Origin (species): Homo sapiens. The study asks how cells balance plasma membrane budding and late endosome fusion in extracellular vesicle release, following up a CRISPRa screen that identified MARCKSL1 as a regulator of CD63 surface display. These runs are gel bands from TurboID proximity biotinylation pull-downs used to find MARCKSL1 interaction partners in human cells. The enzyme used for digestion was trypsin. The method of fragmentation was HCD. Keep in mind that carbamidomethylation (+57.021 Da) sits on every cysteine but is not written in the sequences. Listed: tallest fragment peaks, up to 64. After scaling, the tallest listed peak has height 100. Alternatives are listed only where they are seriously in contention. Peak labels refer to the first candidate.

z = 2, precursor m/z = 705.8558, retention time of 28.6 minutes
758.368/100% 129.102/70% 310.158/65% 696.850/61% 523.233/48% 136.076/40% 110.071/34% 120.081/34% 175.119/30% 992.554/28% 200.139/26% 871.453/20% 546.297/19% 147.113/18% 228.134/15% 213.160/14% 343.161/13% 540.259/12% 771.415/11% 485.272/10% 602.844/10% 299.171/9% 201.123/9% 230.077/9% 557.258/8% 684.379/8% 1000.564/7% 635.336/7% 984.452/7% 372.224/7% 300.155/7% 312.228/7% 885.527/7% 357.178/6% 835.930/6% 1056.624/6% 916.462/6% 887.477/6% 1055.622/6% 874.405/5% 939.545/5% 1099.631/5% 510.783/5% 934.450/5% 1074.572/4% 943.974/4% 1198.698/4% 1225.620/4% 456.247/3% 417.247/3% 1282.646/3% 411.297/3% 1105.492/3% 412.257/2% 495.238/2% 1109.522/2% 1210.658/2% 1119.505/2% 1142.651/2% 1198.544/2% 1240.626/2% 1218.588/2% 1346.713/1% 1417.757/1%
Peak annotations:
- y1, 175.119
- y3, 417.247
- b3-NH3, 523.233
- b3, 540.259
- b4-H2O, 635.336
- precursor-H2O^2, 696.850
- y6, 758.368
- y7, 871.453
- b8-H2O, 1105.492
- b9-H2O, 1218.588
- y8, 1225.620
- y9, 1282.646
Best match: QGK(bio)IPDEELR
Probability correct: 0.90
PTMs: biotinylation on K3
Measured neutral mass: 1409.697 Da
Order not shown by the fragments: P5-E7, E8-L9